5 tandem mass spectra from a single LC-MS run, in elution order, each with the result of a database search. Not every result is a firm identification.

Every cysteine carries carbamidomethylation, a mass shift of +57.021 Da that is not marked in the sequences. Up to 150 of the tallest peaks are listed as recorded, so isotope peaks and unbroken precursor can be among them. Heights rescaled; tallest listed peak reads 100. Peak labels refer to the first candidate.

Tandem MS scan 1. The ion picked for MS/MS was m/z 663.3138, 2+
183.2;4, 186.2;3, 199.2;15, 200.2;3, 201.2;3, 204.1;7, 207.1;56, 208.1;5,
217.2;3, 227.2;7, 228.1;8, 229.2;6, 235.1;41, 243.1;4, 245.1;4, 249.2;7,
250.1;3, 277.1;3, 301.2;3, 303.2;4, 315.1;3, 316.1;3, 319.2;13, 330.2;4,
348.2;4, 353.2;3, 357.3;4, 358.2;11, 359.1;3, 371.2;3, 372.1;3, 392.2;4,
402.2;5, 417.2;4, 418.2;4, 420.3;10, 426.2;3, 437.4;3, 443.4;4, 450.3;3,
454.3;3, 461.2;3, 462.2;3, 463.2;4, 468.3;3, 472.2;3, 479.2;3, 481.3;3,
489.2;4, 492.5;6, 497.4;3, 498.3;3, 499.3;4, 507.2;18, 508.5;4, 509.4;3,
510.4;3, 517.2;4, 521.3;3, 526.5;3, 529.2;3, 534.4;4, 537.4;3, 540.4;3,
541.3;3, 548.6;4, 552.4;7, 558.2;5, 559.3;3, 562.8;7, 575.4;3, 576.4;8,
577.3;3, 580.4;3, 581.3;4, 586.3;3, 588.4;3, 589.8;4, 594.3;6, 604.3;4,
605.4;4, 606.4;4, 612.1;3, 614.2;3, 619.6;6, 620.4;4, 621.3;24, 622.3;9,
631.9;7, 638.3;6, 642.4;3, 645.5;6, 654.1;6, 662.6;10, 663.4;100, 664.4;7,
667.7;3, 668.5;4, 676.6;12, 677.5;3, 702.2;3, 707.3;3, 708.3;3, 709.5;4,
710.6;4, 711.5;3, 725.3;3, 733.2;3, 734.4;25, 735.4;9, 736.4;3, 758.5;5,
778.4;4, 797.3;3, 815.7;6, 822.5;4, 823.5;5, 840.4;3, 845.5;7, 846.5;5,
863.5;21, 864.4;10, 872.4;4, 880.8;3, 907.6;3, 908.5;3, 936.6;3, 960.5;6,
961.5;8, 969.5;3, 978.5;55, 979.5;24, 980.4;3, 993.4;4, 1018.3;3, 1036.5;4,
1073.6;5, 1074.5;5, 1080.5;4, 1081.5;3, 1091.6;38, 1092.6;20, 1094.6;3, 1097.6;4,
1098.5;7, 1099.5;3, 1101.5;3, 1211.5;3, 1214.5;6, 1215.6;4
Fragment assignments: 204.1: y2, 319.2: y3, 420.3: y4, 507.2: y5, 621.3: y6, 734.4: y7, 863.5: y8, 978.5: y9, 1091.6: y10, 235.1: b2, 348.2: b3, 463.2: b4, 186.2: y2-H2O, 301.2: y3-H2O, 402.2: y4-H2O, 604.3: y6-NH3, 960.5: y9-H2O, 961.5: y9-NH3, 1073.6: y10-H2O, 1074.5: y10-NH3, 217.2: b2-H2O, 330.2: b3-H2O, 207.1: a2, 622.3: y6 iso1, 735.4: y7 iso1, 864.4: y8 iso1, 979.5: y9 iso1, 1092.6: y10 iso1
Peptide call: AYLDELNSTN[+0.9840]GK (98%)

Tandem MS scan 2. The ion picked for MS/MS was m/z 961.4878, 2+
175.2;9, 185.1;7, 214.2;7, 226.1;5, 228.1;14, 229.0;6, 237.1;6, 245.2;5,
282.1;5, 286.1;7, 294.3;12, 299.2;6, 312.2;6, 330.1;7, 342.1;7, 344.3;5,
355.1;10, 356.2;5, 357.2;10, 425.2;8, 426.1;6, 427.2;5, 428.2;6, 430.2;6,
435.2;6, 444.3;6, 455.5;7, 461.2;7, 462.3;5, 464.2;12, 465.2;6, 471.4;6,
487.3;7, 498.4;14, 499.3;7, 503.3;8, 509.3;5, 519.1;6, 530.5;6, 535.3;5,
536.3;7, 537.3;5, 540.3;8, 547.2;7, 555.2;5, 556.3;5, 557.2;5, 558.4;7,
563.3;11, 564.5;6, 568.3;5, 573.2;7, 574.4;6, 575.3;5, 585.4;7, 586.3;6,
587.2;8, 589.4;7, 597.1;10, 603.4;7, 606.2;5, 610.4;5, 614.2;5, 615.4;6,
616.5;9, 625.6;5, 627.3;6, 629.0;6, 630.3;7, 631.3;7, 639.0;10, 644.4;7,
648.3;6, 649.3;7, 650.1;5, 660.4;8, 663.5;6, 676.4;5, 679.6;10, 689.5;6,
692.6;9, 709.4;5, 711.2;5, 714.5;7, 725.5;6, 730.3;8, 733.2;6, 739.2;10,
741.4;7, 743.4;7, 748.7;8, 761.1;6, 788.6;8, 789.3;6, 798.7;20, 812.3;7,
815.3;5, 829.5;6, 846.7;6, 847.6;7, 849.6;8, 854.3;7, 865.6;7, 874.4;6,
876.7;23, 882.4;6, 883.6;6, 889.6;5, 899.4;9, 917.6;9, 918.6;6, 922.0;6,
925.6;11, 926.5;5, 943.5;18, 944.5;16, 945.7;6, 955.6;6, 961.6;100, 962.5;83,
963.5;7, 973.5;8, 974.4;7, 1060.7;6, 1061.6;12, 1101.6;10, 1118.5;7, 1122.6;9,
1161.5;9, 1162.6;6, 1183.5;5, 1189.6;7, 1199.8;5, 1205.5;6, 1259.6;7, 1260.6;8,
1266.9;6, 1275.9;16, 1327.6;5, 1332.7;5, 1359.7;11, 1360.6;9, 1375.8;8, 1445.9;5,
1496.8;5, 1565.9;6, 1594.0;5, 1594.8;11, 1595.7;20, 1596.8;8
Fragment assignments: 461.2: y4, 1359.7: y12, 1595.7: y14, 228.1: b3, 464.2: b5, 563.3: b6, 660.4: b7, 557.2: y5-NH3, 299.2: a4, 535.3: a6, 1360.6: y12 iso1, 1596.8: y14 iso1
Peptide call: VAGVHVPDEMIAELQADK (55%)

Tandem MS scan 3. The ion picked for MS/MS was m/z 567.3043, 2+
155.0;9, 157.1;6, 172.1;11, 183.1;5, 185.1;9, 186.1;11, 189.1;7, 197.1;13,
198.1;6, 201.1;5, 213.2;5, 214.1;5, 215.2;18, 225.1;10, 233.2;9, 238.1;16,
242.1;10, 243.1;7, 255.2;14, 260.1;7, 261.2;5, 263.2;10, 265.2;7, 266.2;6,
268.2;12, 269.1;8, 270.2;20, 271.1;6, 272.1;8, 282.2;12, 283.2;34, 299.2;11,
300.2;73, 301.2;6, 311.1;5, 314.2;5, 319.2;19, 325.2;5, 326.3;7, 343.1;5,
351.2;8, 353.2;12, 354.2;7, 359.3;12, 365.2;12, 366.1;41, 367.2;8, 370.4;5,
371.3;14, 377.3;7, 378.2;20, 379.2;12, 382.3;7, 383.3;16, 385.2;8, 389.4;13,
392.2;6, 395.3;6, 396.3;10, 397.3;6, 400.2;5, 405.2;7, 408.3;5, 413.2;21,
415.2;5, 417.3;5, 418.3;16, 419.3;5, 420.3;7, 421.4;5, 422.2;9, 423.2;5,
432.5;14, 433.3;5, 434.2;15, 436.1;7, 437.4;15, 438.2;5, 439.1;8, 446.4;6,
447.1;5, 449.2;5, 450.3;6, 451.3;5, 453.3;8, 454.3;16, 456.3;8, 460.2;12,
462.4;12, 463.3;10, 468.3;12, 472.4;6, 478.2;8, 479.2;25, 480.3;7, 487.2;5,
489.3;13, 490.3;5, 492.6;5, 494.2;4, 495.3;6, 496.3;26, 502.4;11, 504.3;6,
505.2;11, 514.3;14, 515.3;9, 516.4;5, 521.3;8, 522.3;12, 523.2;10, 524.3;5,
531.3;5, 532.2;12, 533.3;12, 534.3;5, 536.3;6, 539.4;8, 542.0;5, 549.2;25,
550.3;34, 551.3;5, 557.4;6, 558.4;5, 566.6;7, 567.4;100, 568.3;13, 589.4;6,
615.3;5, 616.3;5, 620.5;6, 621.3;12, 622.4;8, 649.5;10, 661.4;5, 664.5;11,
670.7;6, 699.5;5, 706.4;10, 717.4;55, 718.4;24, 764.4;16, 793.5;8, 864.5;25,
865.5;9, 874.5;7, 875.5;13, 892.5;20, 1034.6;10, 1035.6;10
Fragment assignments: 319.2: y3, 418.3: y4, 489.3: y5, 717.4: y7, 864.5: y8, 1034.6: y10, 157.1: b2, 270.2: b3, 417.3: b4, 514.3: b5, 186.1: y2-H2O, 472.4: y5-NH3, 496.3: b5-H2O, 242.1: a3, 419.3: y4 iso1, 490.3: y5 iso1, 718.4: y7 iso1, 865.5: y8 iso1
Peptide call: VGIFPMAVN[+0.9840]GK (90%)

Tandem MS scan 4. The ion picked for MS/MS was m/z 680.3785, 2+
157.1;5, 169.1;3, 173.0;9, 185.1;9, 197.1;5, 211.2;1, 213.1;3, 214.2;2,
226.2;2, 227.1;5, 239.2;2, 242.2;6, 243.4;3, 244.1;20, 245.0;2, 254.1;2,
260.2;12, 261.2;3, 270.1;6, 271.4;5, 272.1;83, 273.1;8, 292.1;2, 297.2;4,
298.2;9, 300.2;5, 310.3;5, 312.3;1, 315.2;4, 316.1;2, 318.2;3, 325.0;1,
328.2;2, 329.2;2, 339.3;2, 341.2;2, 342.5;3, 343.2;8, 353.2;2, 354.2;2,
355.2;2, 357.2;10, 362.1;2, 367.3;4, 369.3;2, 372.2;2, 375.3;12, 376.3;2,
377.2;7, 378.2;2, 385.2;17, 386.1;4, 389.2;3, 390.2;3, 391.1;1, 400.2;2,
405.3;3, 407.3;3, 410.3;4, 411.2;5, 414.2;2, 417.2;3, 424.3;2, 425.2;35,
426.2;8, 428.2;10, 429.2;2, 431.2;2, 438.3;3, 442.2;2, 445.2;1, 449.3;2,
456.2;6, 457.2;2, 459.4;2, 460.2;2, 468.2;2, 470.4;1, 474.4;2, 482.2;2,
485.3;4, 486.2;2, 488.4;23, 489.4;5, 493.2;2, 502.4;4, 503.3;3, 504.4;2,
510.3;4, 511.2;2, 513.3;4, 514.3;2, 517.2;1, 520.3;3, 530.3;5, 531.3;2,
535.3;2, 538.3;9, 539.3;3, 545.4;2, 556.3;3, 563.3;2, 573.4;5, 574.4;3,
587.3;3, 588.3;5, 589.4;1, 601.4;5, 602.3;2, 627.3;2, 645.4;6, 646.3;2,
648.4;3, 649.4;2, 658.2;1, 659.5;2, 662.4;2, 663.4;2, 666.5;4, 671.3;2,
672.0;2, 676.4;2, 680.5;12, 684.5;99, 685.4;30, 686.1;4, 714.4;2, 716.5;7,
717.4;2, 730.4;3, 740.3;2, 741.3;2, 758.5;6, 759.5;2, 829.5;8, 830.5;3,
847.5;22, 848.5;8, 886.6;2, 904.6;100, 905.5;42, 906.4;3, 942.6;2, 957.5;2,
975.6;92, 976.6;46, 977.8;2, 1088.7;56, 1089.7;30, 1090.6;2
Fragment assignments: 260.2: y2, 375.3: y3, 488.4: y4, 684.5: y6, 847.5: y7, 904.6: y8, 975.6: y9, 1088.7: y10, 173.0: b2, 272.1: b3, 385.2: b4, 456.2: b5, 513.3: b6, 242.2: y2-H2O, 666.5: y6-H2O, 829.5: y7-H2O, 367.3: b4-H2O, 438.3: b5-H2O, 244.1: a3, 428.2: a5, 485.3: a6, 357.2: a4 or y3-H2O, 376.3: y3 iso1, 386.1: b4 iso1, 457.2: b5 iso1, 489.4: y4 iso1, 514.3: b6 iso1, 685.4: y6 iso1, 848.5: y7 iso1, 905.5: y8 iso1, 976.6: y9 iso1, 1089.7: y10 iso1
Peptide call: N[+0.9840]GVLAGYPVLDLK (98%)

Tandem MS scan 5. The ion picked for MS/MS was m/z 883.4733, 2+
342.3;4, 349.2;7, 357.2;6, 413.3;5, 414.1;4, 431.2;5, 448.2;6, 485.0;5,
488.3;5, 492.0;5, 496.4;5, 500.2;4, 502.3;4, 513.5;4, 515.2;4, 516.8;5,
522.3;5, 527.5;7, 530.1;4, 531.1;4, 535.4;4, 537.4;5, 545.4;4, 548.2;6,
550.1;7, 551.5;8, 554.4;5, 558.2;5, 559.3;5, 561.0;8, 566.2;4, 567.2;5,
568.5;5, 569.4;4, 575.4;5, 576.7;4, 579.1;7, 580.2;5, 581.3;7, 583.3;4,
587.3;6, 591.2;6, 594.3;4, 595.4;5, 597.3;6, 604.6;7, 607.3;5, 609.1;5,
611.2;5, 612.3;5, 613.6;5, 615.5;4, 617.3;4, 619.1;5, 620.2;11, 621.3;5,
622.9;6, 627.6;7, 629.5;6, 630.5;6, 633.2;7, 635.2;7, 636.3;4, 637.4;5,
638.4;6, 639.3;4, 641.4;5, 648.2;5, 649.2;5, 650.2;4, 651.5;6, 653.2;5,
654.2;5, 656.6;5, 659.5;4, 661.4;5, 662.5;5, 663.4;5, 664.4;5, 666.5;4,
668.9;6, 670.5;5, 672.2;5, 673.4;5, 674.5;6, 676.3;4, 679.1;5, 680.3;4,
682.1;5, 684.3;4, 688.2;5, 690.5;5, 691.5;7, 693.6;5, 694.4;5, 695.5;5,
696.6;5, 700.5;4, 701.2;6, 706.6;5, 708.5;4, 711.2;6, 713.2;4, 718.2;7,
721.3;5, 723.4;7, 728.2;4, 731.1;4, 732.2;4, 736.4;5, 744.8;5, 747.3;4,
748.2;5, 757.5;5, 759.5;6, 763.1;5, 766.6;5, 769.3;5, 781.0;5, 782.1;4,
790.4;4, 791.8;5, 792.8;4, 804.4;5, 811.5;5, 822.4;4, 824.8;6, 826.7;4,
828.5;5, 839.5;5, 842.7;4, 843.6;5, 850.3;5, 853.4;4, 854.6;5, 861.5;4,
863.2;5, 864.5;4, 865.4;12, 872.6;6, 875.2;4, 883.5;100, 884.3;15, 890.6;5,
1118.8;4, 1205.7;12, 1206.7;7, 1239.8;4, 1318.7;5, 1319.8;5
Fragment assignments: 357.2: y3, 890.6: y7, 1205.7: y10, 1318.7: y11, 349.2: b3, 448.2: b4, 662.5: b6, 1206.7: y10 iso1
Peptide call: SFNVITTLFEEQPIK (25%)

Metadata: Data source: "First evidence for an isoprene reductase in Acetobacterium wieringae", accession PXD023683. An anaerobic enrichment culture dominated by Acetobacterium wieringae (with a minor Comamonas sp.) was grown on H2/bicarbonate with or without isoprene to find proteins involved in isoprene reduction to methylbutene. Label-free comparative metaproteomics of replicate cultures from both conditions was combined with metagenome-assembled genomes. Conditions of this sample: organism: enrichment culture (Acetobacterium wieringae and Comamonas sp.); material: cells; medium: H2/bicarbonate minimal medium; treatment: isoprene; time: 10 days. The protease used was trypsin. The instrument in this experiment was Orbitrap Fusion Lumos; ions were fragmented by HCD. Fragments were measured at unit resolution, so match them within 0.5 m/z.